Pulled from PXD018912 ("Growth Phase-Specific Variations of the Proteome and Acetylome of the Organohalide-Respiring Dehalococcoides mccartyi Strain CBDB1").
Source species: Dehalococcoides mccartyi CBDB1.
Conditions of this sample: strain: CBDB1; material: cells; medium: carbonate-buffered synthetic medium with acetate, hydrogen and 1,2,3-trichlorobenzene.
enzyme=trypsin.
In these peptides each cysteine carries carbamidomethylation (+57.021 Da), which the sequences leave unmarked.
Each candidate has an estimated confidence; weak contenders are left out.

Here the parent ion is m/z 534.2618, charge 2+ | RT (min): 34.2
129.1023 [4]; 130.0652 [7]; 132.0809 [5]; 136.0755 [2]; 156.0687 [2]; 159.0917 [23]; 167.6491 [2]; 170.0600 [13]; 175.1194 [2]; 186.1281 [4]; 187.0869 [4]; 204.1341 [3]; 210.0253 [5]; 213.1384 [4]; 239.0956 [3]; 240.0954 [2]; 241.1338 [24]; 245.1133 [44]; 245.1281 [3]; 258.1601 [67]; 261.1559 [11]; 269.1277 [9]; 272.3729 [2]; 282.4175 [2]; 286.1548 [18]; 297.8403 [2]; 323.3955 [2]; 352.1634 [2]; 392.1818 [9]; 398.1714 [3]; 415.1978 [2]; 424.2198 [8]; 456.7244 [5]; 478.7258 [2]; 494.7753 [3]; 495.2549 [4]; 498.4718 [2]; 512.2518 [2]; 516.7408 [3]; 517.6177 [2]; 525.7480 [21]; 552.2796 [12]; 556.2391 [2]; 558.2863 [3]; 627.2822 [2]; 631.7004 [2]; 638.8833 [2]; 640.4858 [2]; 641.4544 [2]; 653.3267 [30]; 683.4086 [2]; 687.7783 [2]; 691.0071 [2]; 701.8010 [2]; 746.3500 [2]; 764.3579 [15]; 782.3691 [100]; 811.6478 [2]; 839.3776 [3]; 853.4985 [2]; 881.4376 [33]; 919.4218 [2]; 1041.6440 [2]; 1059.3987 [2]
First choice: WVETGAYGGK (confidence 99%)
PTMs: none
Monoisotopic mass: 1066.5084 Da
Mass error: +0.6 ppm
Share of listed intensity explained: 63%
Backbone bonds with an ion: 8 of 9
Precursor neutral mass: 1066.509 Da
Matched peaks: y1-H2O (129.1023) | immonium Y (136.0755) | immonium W (159.0917) | y2 (204.1341) | a2 (258.1601) | y3 (261.1559) | b2 (286.1548) | b3 (415.1978) | y4 (424.2198) | y5 (495.2549) | parent-NH3(2+) (525.7480) | y6 (552.2796) | y7 (653.3267) | y8-H2O (764.3579) | y8 (782.3691) | y9 (881.4376)